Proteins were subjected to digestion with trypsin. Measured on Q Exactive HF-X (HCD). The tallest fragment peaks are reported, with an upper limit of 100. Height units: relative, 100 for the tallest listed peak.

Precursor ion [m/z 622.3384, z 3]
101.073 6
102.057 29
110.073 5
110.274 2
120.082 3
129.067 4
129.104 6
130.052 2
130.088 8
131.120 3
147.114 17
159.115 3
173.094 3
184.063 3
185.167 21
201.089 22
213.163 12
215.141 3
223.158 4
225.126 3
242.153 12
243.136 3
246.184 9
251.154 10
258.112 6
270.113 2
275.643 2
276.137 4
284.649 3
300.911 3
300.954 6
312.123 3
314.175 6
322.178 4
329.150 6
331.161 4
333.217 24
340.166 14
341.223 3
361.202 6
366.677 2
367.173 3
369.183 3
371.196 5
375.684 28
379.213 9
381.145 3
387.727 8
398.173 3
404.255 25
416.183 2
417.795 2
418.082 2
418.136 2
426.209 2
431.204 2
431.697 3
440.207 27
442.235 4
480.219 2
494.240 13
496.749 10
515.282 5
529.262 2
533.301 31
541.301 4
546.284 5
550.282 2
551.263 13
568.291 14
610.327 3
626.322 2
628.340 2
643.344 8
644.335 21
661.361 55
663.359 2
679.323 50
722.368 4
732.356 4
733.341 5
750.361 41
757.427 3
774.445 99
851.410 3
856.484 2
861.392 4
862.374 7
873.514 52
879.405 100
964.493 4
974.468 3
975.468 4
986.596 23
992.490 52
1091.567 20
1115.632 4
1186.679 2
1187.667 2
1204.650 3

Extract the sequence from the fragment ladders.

For precursor m/z 622.3384 and charge 3+: neutral mass 1863.993 Da.

y series, C-terminal end first, starting from the mass of water plus a proton (19.018):
y1 147.114: +128.096 = K
y2 246.184: +99.070 = V
y3 333.217: +87.033 = S
y4 404.255: +71.038 = A
y5 533.301: +129.046 = E
y6 661.361: +128.060 = Q
y7 774.445: +113.084 = L/I
y8 873.514: +99.069 = V
y9 986.596: +113.082 = L/I
y11 1186.679: +200.083 = a gap that may be A + E (this step gives no order)
Spacing between the final y ion and MH+: 678.32 = residues left unassigned

b ladder from the N-terminus, baseline proton = 1.007:
b2 251.154: +250.147 = a gap that may be H + L/I (this step gives no order)
b3 379.213: +128.059 = Q
b4 494.240: +115.027 = D
b5 551.263: +57.023 = G
b6 679.323: +128.060 = Q
b7 750.361: +71.038 = A
b8 879.405: +129.044 = E
b9 992.490: +113.085 = L/I
b10 1091.567: +99.077 = V
b11 1204.650: +113.083 = L/I

Together the steps give [250.147 Da]QDGQAELVLQEASVK, with each open stretch written as its mass. L is written for L/I.

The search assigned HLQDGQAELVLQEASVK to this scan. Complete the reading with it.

HL weighs 250.143, for the gap of 250.147.
The peptide's calculated mass is 1863.969 Da.

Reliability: secure, 99%
Ion assignments:
* 101.07 = immonium Q
* 102.06 = immonium E
* 110.07 = immonium H
* 129.10 = y1-H2O
* 130.09 = y1-NH3
* 147.11 = y1
* 173.09 = internal AE-CO
* 185.17 = internal LV-CO
* 201.09 = internal AE
* 213.16 = internal LV
* 215.14 = internal EL-CO
* 223.16 = a2
* 225.13 = internal EL-H2O
* 242.15 = internal LQ
* 243.14 = internal EL
* 246.18 = y2
* 251.15 = b2
* 258.11 = internal QE
* 276.14 = b5 2+
* 314.18 = internal AEL
* 322.18 = y6-H2O 2+
* 329.15 = internal QAE
* 331.16 = b6-H2O 2+
* 333.22 = y3
* 340.17 = b6 2+
* 341.22 = internal VLQ
* 361.20 = b3-H2O
* 366.68 = b7-H2O 2+
* 367.17 = b7-NH3 2+
* 371.20 = internal LQE
* 375.68 = b7 2+
* 379.21 = b3
* 387.73 = y7 2+
* 404.26 = y4
* 416.18 = internal QEAS
* 431.20 = b8-H2O 2+
* 431.70 = b8-NH3 2+
* 440.21 = b8 2+
* 442.24 = internal QAEL
* 494.24 = b4
* 496.75 = b9 2+
* 533.30 = y5
* 546.28 = b10 2+
* 551.26 = b5
* 643.34 = y6-H2O
* 644.34 = y6-NH3
* 661.36 = y6
* 679.32 = b6
* 722.37 = b13-H2O 2+
* 732.36 = b7-H2O
* 733.34 = b7-NH3
* 750.36 = b7
* 774.45 = y7
* 851.41 = a8
* 856.48 = y8-NH3
* 861.39 = b8-H2O
* 862.37 = b8-NH3
* 873.51 = y8
* 879.41 = b8
* 964.49 = a9
* 975.47 = b9-NH3
* 986.60 = y9
* 992.49 = b9
* 1091.57 = b10
* 1186.68 = y11
* 1204.65 = b11